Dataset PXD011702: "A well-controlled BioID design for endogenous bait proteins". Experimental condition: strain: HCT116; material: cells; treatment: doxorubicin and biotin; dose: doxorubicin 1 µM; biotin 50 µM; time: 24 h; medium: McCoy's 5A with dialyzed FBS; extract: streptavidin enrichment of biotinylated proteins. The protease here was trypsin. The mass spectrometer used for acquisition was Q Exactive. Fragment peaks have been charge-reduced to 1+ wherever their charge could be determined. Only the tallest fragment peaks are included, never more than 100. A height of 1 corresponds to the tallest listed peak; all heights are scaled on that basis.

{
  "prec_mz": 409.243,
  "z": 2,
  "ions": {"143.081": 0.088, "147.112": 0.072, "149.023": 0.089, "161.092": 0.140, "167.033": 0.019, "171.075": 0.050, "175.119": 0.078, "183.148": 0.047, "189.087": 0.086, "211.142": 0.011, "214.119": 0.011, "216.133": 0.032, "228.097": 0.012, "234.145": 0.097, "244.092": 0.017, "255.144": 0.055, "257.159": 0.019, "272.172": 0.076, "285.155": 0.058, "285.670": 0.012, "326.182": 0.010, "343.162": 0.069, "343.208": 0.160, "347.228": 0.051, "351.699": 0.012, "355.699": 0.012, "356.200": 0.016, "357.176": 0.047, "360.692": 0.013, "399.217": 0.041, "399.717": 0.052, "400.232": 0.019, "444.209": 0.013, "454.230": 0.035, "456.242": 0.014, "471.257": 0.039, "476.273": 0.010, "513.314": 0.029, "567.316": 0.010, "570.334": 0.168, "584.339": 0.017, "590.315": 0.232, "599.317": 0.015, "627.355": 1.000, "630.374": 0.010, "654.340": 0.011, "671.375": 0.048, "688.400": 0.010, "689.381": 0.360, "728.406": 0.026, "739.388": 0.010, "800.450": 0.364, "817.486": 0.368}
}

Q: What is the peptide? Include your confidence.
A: KVNELSK
Probability: 99%

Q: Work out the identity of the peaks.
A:
689.381 y6
590.315 y5
234.145 y2
147.112 y1
343.162 int. VNE
347.228 y3
671.375 b6
357.176 int. NEL
471.257 b4
454.230 b4-17
216.133 y2-18
400.232 prec-18^2
584.339 b5
456.242 int. VNEL
444.209 int. NELS
654.340 b6-17
211.142 b2-17
476.273 y4
567.316 b5-17

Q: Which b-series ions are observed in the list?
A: b4, b5 and b6.

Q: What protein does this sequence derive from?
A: Alpha-S1-casein (CSN1S1, P02662, Bos taurus), residues 51 to 57.

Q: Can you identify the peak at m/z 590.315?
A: The ion y5 gives the peak at m/z 590.315; it corresponds to the last 5 residues (NELSK), charge 1+.

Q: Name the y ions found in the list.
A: y1, y2, y3, y4, y5 and y6.